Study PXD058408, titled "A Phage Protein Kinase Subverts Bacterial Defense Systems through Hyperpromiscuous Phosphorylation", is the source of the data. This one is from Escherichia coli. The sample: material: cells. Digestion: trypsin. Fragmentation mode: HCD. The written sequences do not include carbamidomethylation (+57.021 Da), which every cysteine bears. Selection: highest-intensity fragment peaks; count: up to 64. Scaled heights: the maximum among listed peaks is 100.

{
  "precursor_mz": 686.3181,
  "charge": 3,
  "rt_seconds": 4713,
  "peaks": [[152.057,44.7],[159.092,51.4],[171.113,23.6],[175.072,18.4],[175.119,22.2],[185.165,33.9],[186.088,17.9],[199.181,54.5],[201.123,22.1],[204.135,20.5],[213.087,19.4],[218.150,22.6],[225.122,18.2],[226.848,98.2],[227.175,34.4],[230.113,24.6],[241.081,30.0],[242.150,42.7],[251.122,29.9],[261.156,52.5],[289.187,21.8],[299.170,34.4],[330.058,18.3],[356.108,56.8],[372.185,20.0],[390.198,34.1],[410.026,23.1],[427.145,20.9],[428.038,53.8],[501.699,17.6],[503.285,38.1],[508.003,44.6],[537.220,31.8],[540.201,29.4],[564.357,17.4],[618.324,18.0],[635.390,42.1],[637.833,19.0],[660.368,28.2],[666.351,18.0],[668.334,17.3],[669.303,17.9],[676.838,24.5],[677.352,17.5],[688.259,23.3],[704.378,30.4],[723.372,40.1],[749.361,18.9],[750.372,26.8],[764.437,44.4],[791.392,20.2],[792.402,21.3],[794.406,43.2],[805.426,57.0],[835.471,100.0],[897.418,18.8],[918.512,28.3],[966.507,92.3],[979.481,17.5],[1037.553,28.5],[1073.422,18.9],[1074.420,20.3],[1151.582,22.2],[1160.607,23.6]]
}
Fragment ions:
y2: 218.150
y3: 289.187
y5: 564.357
y6: 635.390
y7: 764.437
y8: 835.471
y9: 966.507
y10: 1037.553
y11: 1151.582
y13^2+: 676.838
y14^2+: 750.372
y2-NH3: 201.123
y13-NH3^2+: 668.334
b2-NH3: 241.081
b3-NH3: 356.108
b4-NH3: 427.145
b5-H2O: 540.201
b6-NH3: 688.259
b10-H2O: 1073.422
b10-NH3: 1074.420
a2: 230.113
Suggested sequence: QEDANFSNNAMAEAFKAAK (99%)
Elemental formula: C87H133N25O31S | Calculated monoisotopic mass: 2055.9320 Da | Error: +0.2 ppm | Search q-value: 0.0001 | Protein's organism: Escherichia coli | Precursor neutral mass: 2055.932 Da
Looks chimeric with: VINQLTGGLAGMAK, charge 2, m/z 686.89; its peaks: y8 704.378, y9 805.426, y10 918.512, y12 1160.607